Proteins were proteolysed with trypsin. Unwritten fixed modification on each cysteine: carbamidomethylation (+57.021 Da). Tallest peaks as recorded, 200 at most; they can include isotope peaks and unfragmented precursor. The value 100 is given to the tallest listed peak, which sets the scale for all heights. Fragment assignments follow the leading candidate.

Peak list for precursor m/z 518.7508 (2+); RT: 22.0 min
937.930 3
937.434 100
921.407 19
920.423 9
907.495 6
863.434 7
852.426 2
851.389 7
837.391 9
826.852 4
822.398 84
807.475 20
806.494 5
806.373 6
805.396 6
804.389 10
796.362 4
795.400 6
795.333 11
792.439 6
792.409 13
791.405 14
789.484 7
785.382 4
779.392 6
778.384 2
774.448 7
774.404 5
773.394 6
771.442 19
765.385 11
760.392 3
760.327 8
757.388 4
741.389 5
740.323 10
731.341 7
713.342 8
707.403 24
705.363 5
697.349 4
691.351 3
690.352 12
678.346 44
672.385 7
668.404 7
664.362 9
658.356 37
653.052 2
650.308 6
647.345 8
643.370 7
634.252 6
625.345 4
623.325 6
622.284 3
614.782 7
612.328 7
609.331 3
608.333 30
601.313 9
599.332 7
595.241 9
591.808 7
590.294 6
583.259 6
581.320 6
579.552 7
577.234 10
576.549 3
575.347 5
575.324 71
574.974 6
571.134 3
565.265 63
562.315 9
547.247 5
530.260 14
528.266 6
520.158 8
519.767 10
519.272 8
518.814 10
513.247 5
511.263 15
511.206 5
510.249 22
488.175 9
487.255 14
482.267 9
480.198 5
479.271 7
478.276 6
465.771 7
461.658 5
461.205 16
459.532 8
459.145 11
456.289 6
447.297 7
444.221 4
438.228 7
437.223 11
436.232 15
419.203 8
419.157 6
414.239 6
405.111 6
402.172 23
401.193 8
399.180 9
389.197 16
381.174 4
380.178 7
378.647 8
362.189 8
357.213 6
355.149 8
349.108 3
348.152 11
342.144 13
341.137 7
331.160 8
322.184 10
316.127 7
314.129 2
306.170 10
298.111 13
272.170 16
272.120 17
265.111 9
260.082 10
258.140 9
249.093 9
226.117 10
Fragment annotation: y2 +FR 322.18; y3 +N 436.23; y4 +E 565.27; y5 +L 678.35; y6 +S 765.39; y7 +G 822.40; y8 +D 937.43; b3 +VDG 272.12; y3-NH3 419.20; y4-H2O 547.25; y5-NH3++ 331.16; y7-H2O 804.39; b4-H2O 341.14; b6-H2O 583.26; p-NH3++ 510.25; internal-GSL 258.14; y7-H2O M+1 805.40
Ranked matches:
- VDGSLENFR (0.99)
Molecular formula: C44H69N13O16
Precursor error: -11.1 ppm
Neutral mass: 1035.487 Da
Order not fixed by the main ion series: F8-R9